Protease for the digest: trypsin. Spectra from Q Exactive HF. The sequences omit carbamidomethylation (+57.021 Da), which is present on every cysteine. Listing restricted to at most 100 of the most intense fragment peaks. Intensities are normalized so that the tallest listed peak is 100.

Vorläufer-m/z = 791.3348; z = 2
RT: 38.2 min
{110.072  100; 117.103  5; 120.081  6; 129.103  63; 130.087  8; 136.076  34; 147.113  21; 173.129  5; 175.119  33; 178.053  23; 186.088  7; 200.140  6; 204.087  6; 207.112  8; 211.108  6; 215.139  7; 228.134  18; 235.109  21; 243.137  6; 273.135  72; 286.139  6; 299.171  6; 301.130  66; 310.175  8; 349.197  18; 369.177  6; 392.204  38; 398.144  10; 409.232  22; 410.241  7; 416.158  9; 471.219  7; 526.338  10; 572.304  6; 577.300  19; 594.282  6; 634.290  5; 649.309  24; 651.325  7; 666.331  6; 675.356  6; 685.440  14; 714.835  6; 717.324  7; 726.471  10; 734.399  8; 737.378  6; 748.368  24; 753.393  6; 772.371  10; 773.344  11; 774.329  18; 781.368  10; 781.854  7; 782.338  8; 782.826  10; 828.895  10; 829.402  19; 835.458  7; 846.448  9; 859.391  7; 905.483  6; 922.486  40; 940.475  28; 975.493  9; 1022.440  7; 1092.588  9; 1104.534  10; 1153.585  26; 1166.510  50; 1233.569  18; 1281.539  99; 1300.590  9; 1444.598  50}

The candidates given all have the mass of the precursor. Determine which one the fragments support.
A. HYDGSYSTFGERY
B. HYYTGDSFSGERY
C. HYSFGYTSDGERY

Result: A, HYDGSYSTFGERY. How many b and y ions match? 8 for A, 3 for B and 3 for C.

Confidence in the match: 99%
What each peak is: 110.072: H immonium | 120.081: F immonium | 136.076: Y immonium | 273.135: a2+ | 301.130: b2+ | 398.144: b3-H2O+ | 416.158: b3+ | 772.371: y6+ | 782.338: prec-H2O++ | 782.826: prec-NH3++ | 859.391: y7+ | 1022.440: y8+ | 1166.510: y10+ | 1281.539: y11+ | 1444.598: y12+